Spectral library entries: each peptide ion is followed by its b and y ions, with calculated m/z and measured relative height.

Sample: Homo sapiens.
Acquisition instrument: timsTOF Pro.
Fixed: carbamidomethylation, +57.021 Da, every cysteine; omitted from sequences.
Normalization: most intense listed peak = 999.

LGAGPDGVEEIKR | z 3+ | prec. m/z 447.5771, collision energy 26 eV
[416.2980,514] y3; [473.2536,602] y8^2; [511.2511,501] b6; [521.7800,539] y9^2; [545.3406,497] y4
[550.2908,999] y10^2; [585.8093,435] y11^2; [614.3200,397] y12^2; [667.3409,326] b8; [674.3832,706] y5
[773.4516,205] y6; [830.4730,577] y7; [945.5000,790] y8; [1042.5527,677] y9

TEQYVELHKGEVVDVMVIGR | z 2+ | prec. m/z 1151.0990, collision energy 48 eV
[359.1561,999] b3; [522.2195,966] b4; [674.4018,695] y6; [888.4971,673] y8; [1128.5684,467] b9
[1173.6296,934] y11; [1413.7009,456] b12

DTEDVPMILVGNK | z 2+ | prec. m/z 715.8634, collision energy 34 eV
[318.1772,805] y3; [346.1245,870] b3; [417.2456,999] y4; [461.1514,647] b4; [530.3297,490] y5
[560.2198,601] b5; [774.4542,564] y7; [871.5070,250] y8; [901.3972,675] b8; [970.5754,407] y9
[1085.6023,629] y10; [1214.6449,416] y11

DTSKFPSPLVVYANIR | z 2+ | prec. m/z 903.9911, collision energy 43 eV
[432.2089,354] b4; [473.2831,228] y4; [579.2773,999] b5; [636.3464,719] y5; [676.3301,470] b6
[735.4148,631] y6; [763.3621,368] b7; [834.4832,235] y7; [1044.6200,196] y9; [1072.5674,315] b10
[1131.6521,102] y10; [1171.6357,161] b11; [1228.7048,638] y11; [1375.7732,635] y12; [1632.8632,168] b15

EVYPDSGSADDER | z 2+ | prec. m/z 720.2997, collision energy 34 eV
[605.2526,999] y5; [692.2845,552] y6; [748.3148,847] b7; [749.3060,733] y7; [835.3469,333] b8
[836.3381,428] y8; [951.3650,780] y9; [1048.4177,866] y10; [1211.4811,714] y11

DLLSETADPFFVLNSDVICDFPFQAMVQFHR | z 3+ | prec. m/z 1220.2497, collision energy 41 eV
[342.2024,698] b3; [429.2344,836] b4; [558.2770,939] b5; [659.3246,818] b6; [730.3618,431] b7
[817.4138,715] y6; [845.3887,861] b8; [898.4240,784] y14^2; [1212.0853,594] y20^2; [1260.6306,396] y10
[1335.6467,95] b12; [1407.6802,353] y23^2; [1407.6991,620] y11; [1465.1936,999] y24^2

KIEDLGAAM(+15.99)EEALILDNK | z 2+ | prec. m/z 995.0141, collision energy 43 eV
[376.1827,999] y3; [486.2558,517] b4; [489.2667,489] y4; [599.3399,609] b5; [602.3508,843] y5
[798.4356,312] b8; [945.4710,567] b9; [1262.6296,453] y11

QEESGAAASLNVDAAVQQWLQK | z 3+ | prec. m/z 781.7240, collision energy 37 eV
[275.1714,500] y2; [500.7823,500] y8^2; [673.2787,400] b7; [700.3701,379] y12^2; [830.4519,999] y6
[831.3479,552] b9; [929.5203,473] y7; [1000.5574,53] y8

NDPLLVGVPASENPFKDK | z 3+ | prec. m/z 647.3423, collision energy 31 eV
[553.2980,684] b5; [566.7853,999] y10^2; [652.3665,802] b6; [694.3644,669] y13^2; [709.3879,637] b7
[1035.5105,708] y9; [1132.5634,299] y10

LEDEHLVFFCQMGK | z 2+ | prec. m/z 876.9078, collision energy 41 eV
[335.1747,792] y3; [358.1609,999] b3; [463.2333,446] y4; [623.2640,715] y5; [624.2624,753] b5
[737.3464,607] b6; [770.3324,461] y6; [836.4149,776] b7; [917.4008,476] y7; [983.4833,438] b8
[1016.4692,730] y8; [1129.5533,277] y9; [1130.5516,522] b9; [1290.5824,400] b10; [1510.6818,415] y12

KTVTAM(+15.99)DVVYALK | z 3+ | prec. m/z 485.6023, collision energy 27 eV
[260.1969,441] y2; [329.2183,242] b3; [331.2340,215] y3; [430.2660,119] b4; [481.2548,284] b9^2
[494.2973,927] y4; [501.3031,488] b5; [513.2704,305] y9^2; [593.3657,992] y5; [598.3050,242] b11^2
[613.3285,242] y11^2; [648.3385,244] b6; [692.4341,293] y6; [763.3655,999] b7; [807.4611,352] y7
[862.4339,331] b8; [954.4965,125] y8; [961.5023,152] b9

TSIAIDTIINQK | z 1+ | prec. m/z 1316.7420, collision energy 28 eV
[389.2143,999] y3; [702.3668,423] b7; [716.4301,561] y6; [815.4509,460] b8; [831.4570,554] y7
[928.5350,379] b9

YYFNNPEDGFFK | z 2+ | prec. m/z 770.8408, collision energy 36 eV
[327.1339,818] b2; [498.2711,479] y4; [613.2980,669] y5; [702.2882,388] b5; [742.3406,182] y6
[799.3409,834] b6; [839.3934,917] y7; [953.4363,660] y8; [1067.4792,396] y9; [1214.5476,999] y10